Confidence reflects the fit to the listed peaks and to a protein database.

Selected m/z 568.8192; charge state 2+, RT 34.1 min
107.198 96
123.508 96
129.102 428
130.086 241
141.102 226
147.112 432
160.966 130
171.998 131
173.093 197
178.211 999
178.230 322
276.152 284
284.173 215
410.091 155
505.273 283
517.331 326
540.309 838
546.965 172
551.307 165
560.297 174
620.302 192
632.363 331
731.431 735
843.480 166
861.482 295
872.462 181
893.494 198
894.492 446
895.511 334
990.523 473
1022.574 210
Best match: K(+114.04)YVDKLEK
Posterior probability: 0.99
Also possible: none
Mods: a diglycine remnant of ubiquitin on K1
Calculated monoisotopic mass: 1135.6237 Da
Source protein: Ubiquitin carboxyl-terminal hydrolase 5 (USP5, P45974)
Taxon: Homo sapiens
Observed mass: 1135.624 Da
Residues the ladder does not order: K5-L6
Fragment annotation:
- y1-H2O, 129.102
- y1-NH3, 130.086
- y1, 147.112
- y2, 276.152
- b3, 505.273
- y4, 517.331
- prec-NH3 2+, 560.297
- b4, 620.302
- y5, 632.363
- y6, 731.431
- b6-H2O, 843.480
- b6, 861.482
- y7, 894.492
- b7, 990.523

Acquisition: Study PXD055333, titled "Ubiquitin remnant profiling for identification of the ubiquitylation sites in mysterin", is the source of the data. organism=Homo sapiens. Sample conditions: strain: HEK293T; material: cells; genotype: mysterin RING finger and ATPase mutant (H4014N/K2426A/K2775A) overexpression; extract: K-ε-GG ubiquitin remnant peptide enrichment. The protein sample was treated with trypsin for digestion. Mass spectrometer Orbitrap Fusion Lumos, fragmentation HCD.